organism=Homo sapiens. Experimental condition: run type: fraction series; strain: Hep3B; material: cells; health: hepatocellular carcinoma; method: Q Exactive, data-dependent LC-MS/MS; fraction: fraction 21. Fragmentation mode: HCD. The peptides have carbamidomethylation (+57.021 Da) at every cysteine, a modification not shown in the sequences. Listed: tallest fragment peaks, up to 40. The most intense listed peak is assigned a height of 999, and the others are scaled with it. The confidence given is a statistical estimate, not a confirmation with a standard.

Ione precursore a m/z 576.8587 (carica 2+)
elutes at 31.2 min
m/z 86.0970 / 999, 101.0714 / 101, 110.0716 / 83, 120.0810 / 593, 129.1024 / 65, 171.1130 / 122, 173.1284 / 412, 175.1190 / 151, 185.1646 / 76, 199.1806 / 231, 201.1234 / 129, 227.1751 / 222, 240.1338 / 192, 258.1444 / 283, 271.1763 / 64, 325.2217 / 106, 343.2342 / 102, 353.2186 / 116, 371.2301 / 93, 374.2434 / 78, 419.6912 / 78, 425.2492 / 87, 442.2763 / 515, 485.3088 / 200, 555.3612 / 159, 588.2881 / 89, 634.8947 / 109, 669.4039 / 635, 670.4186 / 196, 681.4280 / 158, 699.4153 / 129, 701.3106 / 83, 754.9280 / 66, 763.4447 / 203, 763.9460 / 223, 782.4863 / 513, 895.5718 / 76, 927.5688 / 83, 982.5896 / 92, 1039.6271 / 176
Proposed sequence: LGSLLNLPGIR [0.99]
Calculated monoisotopic mass: 1151.7026 Da
Backbone bonds with an ion: 8 of 10
Protein: Vesicle transport protein GOT1B (GOLT1B, Q9Y3E0)
Position in protein: 115-125
Species: Homo sapiens
Neutral mass: 1151.703 Da
Stretches of unproven order: P8-I10
Identified fragments:
imm(L/I): 86.0970
b2: 171.1130
SL-CO internal: 173.1284
y1: 175.1190
LL-CO internal: 199.1806
SL internal: 201.1234
LL internal: 227.1751
b3-H2O: 240.1338
b3: 258.1444
y2-NH3: 271.1763
a4: 343.2342
b4-H2O: 353.2186
b4: 371.2301
y4-NH3: 425.2492
y4: 442.2763
y5: 555.3612
y6: 669.4039
y7: 782.4863
y8: 895.5718
y10: 1039.6271